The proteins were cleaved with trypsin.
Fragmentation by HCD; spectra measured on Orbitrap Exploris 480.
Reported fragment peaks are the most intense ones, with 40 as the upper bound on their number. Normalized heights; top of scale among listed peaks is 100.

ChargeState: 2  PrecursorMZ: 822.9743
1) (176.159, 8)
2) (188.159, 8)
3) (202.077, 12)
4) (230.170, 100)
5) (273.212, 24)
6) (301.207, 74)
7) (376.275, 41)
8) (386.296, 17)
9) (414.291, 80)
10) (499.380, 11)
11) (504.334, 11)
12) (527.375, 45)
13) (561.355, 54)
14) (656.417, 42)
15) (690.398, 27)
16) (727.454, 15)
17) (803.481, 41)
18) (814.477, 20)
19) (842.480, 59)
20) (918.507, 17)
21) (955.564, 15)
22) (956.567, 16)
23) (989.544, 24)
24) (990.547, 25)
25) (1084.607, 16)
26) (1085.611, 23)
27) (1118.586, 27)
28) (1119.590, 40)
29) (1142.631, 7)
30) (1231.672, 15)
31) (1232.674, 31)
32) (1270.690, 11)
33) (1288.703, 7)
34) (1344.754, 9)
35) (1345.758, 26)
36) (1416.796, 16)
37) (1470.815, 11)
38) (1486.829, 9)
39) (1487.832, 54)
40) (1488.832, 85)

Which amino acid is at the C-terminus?
Residue: lysine (K).

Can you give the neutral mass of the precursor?
(m/z − 1.00728) × 2 = 1643.934 Da.

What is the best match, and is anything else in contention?
(tmt)-ALIEADIEGQK(tmt) [90%]

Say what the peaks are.
376.275: y1+ +K(tmt)
504.334: y2+ +Q
561.355: y3+ +G
690.398: y4+ +E
803.481: y5+ +I
918.507: y6+ +D
989.544: y7+ +A
1118.586: y8+ +E
1231.672: y9+ +I
1344.754: y10+ +L
301.207: b1+ +(tmt)-A
414.291: b2+ +L
527.375: b3+ +I
656.417: b4+ +E
727.454: b5+ +A
842.480: b6+ +D
955.564: b7+ +I
1084.607: b8+ +E
273.212: a1+
386.296: a2+
499.380: a3+
230.170: whole tag
956.567: b7+ isotope
990.547: y7+ isotope

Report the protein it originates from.
Small ribosomal subunit protein bS1 (EG352_22115, A0A1Z3VXW2, Chryseobacterium indologenes), residues 203 to 213 (shared; other genes: 3).

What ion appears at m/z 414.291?
The ion b2+ accounts for m/z 414.291: the first 2 residues (AL), charge 1+.